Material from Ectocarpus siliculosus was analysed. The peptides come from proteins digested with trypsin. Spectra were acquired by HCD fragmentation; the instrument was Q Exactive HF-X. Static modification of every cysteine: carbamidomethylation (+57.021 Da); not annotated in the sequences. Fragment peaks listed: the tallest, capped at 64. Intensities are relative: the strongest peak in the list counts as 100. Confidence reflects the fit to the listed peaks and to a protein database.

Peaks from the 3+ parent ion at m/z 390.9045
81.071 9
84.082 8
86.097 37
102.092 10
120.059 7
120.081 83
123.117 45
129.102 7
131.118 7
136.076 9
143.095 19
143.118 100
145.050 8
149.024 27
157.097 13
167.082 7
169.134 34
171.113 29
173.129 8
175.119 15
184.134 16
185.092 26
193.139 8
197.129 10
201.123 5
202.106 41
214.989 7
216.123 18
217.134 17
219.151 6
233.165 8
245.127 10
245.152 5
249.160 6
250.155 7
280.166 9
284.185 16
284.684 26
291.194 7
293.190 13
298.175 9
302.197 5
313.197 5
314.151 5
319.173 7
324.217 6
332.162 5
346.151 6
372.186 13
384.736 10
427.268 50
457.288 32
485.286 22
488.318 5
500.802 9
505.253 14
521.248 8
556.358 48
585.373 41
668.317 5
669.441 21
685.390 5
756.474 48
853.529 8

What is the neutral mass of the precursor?
The neutral mass is 1169.692 Da, from (m/z − 1.00728) × 3.

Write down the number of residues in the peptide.
Its length is 11 residues.

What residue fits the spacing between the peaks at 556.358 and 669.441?
The residue matching the gap of 113.083 is leucine or isoleucine (L/I), residue mass 113.084.

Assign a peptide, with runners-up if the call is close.
AVFPSIVGRPK (prob. 0.99)

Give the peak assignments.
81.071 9 unassigned
84.082 8 K-NH3 immonium
86.097 37 L/I immonium
102.092 10 unassigned
120.059 7 unassigned
120.081 83 F immonium
123.117 45 unassigned
129.102 7 y1-H2O
131.118 7 unassigned
136.076 9 unassigned
143.095 19 unassigned
143.118 100 a2
145.050 8 unassigned
149.024 27 unassigned
157.097 13 internal VG
167.082 7 internal PS-H2O
169.134 34 unassigned
171.113 29 b2
173.129 8 internal SI-CO
175.119 15 unassigned
184.134 16 unassigned
185.092 26 internal PS
193.139 8 unassigned
197.129 10 unassigned
201.123 5 internal SI
202.106 41 unassigned
214.989 7 unassigned
216.123 18 unassigned
217.134 17 internal FP-CO
219.151 6 unassigned
233.165 8 unassigned
245.127 10 internal FP
245.152 5 unassigned
249.160 6 unassigned
250.155 7 unassigned
280.166 9 internal PSI-H2O
284.185 16 unassigned
284.684 26 unassigned
291.194 7 unassigned
293.190 13 unassigned
298.175 9 internal PSI
302.197 5 unassigned
313.197 5 internal VGR
314.151 5 internal FPS-H2O
319.173 7 unassigned
324.217 6 unassigned
332.162 5 internal FPS
346.151 6 unassigned
372.186 13 unassigned
384.736 10 unassigned
427.268 50 y8++
457.288 32 y4
485.286 22 unassigned
488.318 5 unassigned
500.802 9 y9++
505.253 14 unassigned
521.248 8 unassigned
556.358 48 y5
585.373 41 unassigned
668.317 5 unassigned
669.441 21 y6
685.390 5 unassigned
756.474 48 y7
853.529 8 y8

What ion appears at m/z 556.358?
The ion y5 accounts for m/z 556.358: the last 5 residues (VGRPK), charge 1+.

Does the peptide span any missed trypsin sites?
No.